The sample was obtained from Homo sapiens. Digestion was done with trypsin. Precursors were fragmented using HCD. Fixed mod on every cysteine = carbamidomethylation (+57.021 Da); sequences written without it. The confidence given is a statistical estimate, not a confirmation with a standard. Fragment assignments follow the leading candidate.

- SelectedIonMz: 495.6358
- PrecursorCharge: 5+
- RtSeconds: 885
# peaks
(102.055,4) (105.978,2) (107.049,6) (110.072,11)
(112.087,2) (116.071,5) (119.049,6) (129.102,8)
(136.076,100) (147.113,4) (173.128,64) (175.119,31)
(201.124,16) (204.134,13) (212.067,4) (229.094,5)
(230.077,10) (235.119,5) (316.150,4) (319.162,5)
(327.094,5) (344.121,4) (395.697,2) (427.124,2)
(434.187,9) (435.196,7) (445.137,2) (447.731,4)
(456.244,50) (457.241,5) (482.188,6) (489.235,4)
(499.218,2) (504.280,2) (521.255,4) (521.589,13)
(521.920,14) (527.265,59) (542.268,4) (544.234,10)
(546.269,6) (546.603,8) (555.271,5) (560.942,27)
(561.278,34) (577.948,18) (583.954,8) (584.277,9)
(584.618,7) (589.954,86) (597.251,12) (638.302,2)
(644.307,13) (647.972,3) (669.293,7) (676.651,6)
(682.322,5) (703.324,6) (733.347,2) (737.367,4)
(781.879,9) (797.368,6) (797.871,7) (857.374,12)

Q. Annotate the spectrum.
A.
mz,ion
102.055,imm E
110.072,imm H
112.087,imm R-NH3
136.076,imm Y
173.128,a2
175.119,y1
201.124,b2
229.094,internal NN
230.077,internal DN
316.150,b3
344.121,internal DNN
447.731,y7-NH3++
456.244,y7++
504.280,y4
527.265,y13+++
542.268,y9++
544.234,b5
560.942,y14+++
561.278,y14+++ M+1
589.954,y15+++
644.307,y16+++
669.293,internal PNERGD
682.322,y17+++
733.347,y12-NH3++
781.879,y13-NH3++

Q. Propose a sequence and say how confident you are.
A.
1. SLDNNYSTPNERGDHNRTLDR 99%

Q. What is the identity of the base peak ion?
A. m/z 136.076 represents imm Y, namely the immonium ion of tyrosine.

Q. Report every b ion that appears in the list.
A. b2, b3 and b5.

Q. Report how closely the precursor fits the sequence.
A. Theoretical m/z = 495.6339, thus error = +3.9 ppm.